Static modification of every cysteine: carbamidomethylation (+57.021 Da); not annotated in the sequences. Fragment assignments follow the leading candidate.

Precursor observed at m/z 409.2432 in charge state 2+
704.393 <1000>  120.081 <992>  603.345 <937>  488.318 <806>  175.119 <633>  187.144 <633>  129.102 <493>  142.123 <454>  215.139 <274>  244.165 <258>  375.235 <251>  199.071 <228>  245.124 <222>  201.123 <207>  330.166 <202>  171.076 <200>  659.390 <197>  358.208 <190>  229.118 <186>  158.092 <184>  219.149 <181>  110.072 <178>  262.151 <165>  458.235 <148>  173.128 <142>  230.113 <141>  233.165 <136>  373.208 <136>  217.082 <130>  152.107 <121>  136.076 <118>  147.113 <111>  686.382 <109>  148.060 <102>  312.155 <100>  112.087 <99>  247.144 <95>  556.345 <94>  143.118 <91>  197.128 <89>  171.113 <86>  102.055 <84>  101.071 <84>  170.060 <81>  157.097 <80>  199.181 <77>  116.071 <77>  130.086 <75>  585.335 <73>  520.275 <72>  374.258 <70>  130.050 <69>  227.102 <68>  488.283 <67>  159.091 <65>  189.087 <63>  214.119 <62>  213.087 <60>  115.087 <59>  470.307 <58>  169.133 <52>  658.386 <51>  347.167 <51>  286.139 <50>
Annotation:
ion	m/z
y1	175.119
y2	262.151
y3	375.235
y4	488.318
y5	603.345
y6	704.393
b2	215.139
b3	330.166
y1-NH3	158.092
y2-NH3	245.124
y3-NH3	358.208
y4-H2O	470.307
y5-H2O	585.335
y6-H2O	686.382
b2-H2O	197.128
b3-H2O	312.155
a2	187.144
internal LS-CO	173.128
internal TD-CO	189.087
internal TD-H2O	199.071
internal LS	201.123
internal TD	217.082
internal DL	229.118
imm(R-NH3)	112.087
First choice: ITDLLSR
Certainty: 60%
Other candidates: LTDLLSR - 40%
Leucine and isoleucine cannot be told apart here.

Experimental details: Source organism: Synechococcus elongatus PCC 7942 = FACHB-805. Conditions of this sample: strain: PCC 7942; material: isolated thylakoid membranes; genotype: wild type; medium: BG11; treatment: growth light (40 µmol photons m-2 s-1); time: 14 days. Digest: trypsin. Instrument: Q Exactive.